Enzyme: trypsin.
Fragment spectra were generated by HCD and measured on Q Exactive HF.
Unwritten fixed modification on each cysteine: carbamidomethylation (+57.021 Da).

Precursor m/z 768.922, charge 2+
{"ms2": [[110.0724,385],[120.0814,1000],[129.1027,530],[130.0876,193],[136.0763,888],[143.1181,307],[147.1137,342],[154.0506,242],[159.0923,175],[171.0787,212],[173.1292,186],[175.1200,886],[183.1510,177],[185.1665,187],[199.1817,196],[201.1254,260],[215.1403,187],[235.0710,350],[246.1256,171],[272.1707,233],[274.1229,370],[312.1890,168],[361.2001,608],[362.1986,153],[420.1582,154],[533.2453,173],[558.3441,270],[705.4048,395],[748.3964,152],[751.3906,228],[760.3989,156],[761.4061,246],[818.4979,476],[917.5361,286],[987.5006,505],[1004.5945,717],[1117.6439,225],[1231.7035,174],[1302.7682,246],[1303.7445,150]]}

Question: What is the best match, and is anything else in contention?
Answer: SM(ox)ANLSVLFGQVVR
Conf.: very strong, 99%

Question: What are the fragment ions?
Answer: imm F 120.0814, b2-CH4SO+ 171.0787, y1+ 175.1200, b2+ 235.0710, b4+ 420.1582, b5+ 533.2453, y5+ 558.3441, y6+ 705.4048, p-NH3++ 760.3989, y7+ 818.4979, y9+ 1004.5945, y11+ 1231.7035, y12+ 1302.7682

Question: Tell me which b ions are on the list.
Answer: b2, b4 and b5.

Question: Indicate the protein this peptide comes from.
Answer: Mitochondrial potassium channel ATP-binding subunit (ABCB8, Q9NUT2), residues 424 to 437.

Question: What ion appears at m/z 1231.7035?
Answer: m/z 1231.7035 is due to y11+, that is, the last 11 residues (NLSVLFGQVVR), charge 1+.